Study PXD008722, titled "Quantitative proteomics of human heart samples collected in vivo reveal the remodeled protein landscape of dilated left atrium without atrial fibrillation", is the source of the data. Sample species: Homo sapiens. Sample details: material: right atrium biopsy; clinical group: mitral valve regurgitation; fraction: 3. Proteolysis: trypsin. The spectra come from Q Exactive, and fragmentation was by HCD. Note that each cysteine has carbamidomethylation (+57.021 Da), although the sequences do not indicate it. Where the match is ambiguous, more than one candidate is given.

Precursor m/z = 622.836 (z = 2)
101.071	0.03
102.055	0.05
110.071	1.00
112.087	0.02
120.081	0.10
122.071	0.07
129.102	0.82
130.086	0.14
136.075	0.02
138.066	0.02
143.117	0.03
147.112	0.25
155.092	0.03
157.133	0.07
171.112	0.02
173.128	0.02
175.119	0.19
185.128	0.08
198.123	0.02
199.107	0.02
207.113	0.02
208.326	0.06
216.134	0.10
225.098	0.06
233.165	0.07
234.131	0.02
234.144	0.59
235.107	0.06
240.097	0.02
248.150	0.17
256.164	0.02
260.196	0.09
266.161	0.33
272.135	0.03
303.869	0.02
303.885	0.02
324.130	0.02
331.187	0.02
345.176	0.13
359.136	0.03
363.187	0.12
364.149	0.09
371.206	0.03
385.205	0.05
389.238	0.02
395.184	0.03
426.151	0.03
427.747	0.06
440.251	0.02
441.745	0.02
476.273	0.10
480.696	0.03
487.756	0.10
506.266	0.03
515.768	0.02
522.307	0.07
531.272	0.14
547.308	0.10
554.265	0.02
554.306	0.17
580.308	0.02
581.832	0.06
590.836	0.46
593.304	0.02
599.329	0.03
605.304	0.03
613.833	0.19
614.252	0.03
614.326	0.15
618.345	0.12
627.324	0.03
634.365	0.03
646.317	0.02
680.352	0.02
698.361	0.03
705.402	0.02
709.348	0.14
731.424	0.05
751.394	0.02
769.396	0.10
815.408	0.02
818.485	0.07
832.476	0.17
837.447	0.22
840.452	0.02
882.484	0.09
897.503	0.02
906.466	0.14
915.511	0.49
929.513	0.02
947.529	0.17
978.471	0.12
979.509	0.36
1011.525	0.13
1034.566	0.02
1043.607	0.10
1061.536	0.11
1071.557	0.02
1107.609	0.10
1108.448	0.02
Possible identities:
1. HKM[+15.9949]TIAALESK	0.99
Modified residues: oxidation on M3; Molecular formula: C53H93N15O17S; Calculated monoisotopic mass: 1243.6595 Da; Explained intensity: 73%; Backbone bonds with an ion: 10 of 10; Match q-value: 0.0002; Species: Homo sapiens; Observed mass: 1243.657 Da; Order taken from the database: none
Peak annotations:
102.055	imm E
110.071	imm H
129.102	y1-H2O
130.086	y1-NH3
147.112	y1
157.133	internal-IA-CO
185.128	internal-IA
216.134	y2-H2O
234.144	y2
248.150	b2-H2O
256.164	internal-IAA
266.161	b2
345.176	y3-H2O
363.187	y3
385.205	b7^2+
395.184	b3-H2O
441.745	b8^2+
476.273	y4
506.266	b9^2+
522.307	y10-CH4SO^2+
547.308	y5
554.306	y10^2+
590.836	precursor-CH4SO^2+
599.329	a5
613.833	precursor-H2O^2+
614.326	precursor-NH3^2+
618.345	y6
627.324	b5
634.365	b6-CH4SO
680.352	b6-H2O
698.361	b6
705.402	b7-CH4SO
731.424	y7
751.394	b7-H2O
769.396	b7
818.485	b8-CH4SO
832.476	y8
882.484	b8
915.511	y9-CH4SO
947.529	b9-CH4SO
979.509	y9
1011.525	b9
1034.566	b10-CH4SO
1043.607	y10-CH4SO
1107.609	y10